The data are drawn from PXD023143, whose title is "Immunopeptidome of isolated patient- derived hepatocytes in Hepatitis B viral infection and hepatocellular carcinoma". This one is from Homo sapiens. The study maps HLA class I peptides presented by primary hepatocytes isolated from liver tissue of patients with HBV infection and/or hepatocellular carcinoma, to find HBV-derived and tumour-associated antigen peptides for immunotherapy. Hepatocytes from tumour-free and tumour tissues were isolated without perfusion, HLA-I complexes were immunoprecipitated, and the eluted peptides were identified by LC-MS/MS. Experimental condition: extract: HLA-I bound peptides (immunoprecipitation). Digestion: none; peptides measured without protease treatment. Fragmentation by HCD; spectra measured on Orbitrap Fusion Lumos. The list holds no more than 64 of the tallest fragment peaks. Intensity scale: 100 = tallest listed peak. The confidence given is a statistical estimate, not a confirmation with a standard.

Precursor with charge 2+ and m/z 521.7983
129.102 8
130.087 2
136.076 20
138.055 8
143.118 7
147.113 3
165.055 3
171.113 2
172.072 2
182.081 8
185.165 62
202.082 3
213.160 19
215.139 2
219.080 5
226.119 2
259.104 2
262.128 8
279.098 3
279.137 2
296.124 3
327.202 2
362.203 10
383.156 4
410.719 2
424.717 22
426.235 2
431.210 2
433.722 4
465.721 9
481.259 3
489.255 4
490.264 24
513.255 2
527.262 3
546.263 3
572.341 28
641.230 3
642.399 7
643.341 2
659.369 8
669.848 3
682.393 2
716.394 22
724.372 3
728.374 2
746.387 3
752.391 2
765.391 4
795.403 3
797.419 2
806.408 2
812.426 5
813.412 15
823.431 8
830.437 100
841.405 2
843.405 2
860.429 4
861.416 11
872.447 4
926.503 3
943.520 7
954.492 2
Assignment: VINGSPISQK
Confidence: 99%
Formula: C45H79N13O15; Error: +0.2 ppm; Intensity explained: 57%; Protein match: Complement factor H (CFH, P08603); Taxon: Homo sapiens; Precursor neutral mass: 1041.582 Da; Stretches of unproven order: P6-I7, S8-Q9
Peak annotations: y8+ = 830.44 | a2+ = 185.17 | y5+ = 572.34 | y7+ = 716.39 | b2+ = 213.16 | y8-NH3+ = 813.41 | y3+ = 362.20 | y1-H2O+ = 129.10 | y6+ = 659.37 | y9+ = 943.52 | y8-H2O+ = 812.43 | y1+ = 147.11 | y9-NH3+ = 926.50 | internal-PISQ = 426.24 | b3+ = 327.20 | internal-NG = 172.07 | y1-NH3+ = 130.09 | internal-NGS = 259.10
Apparently also in the isolation window: AM(+15.99)AKAGLSNY, 2+, precursor 521.26. Ions: y1+ = 182.08 | b2+ = 219.08 | y2+ = 296.12 | y3+ = 383.16 | b8+ = 746.39 | y7+ = 752.39 | y8+ = 823.43 | b9+ = 860.43